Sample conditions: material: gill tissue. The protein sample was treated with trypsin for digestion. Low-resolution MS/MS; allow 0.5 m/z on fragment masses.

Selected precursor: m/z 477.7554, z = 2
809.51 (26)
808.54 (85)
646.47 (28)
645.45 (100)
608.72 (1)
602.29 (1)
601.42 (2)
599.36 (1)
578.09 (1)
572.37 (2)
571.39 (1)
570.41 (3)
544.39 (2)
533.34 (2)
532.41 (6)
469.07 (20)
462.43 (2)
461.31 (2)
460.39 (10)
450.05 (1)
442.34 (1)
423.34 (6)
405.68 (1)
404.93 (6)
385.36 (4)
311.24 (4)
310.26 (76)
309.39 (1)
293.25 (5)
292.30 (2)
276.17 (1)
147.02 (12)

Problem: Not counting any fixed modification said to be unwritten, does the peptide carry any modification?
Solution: Nope.

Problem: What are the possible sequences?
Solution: RVEFIYQ
Estimated confidence: 95%

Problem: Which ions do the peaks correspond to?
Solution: 147.02 is y1; 310.26 is y2; 423.34 is y3; 570.41 is y4; 385.36 is b3; 532.41 is b4; 645.45 is b5; 808.54 is b6; 404.93 is b6++; 293.25 is y2-NH3; 469.07 is parent-H2O++; 533.34 is b4 iso1; 571.39 is y4 iso1; 646.47 is b5 iso1; 809.51 is b6 iso1

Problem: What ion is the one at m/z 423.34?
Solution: Ion: y3. m/z: 423.34. Corresponds to the last 3 residues (IYQ), charge 1+.